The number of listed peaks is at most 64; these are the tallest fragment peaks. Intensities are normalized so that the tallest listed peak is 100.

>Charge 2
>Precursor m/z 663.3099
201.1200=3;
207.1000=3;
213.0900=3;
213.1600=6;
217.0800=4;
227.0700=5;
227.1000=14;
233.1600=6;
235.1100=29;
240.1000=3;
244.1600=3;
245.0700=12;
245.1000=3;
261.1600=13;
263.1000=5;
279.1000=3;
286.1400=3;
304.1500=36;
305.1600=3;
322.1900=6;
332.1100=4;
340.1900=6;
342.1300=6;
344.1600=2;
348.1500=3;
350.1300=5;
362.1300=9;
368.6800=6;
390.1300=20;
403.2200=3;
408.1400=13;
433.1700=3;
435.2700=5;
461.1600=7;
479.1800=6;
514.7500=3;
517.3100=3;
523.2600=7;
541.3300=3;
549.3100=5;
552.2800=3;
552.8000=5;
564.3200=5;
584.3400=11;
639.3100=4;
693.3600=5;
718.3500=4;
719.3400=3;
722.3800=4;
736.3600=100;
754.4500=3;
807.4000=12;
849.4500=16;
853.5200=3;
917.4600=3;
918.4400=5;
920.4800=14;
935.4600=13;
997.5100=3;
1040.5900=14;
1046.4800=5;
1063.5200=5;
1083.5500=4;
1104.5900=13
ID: DFQQNEELFR (almost certain)
PTMs: none
Molecular formula: C58H84N16O20
Calculated monoisotopic mass: 1324.6048 Da
Bonds covered: 7 of 9
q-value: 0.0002
Taxon: Rattus norvegicus
Precursor neutral mass: 1324.605 Da
Peptide ends: one end was not made by the enzyme
Stretches of unproven order: D1-F2, F9-R10
Peak labels:
a2	235.1100
y7	935.4600
y6	807.4000
y8-H2O 2+	523.2600
y2	322.1900
y4	564.3200
y7-NH3	918.4400
y8-NH3	1046.4800
b2	263.1000
y8	1063.5200
y3	435.2700
y5	693.3600
y7-H2O	917.4600
y2-NH3	305.1600

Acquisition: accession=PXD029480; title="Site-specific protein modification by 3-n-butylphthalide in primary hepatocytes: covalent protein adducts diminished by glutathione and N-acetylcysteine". The sample was obtained from Rattus norvegicus. Primary rat hepatocyte proteins digested and analysed by LC-MS/MS on a Q Exactive HF-X to identify 3-OH-NBP-modified Cys, Lys and Ser sites. The digest was prepared with trypsin. Instrument for these spectra: Q Exactive HF-X.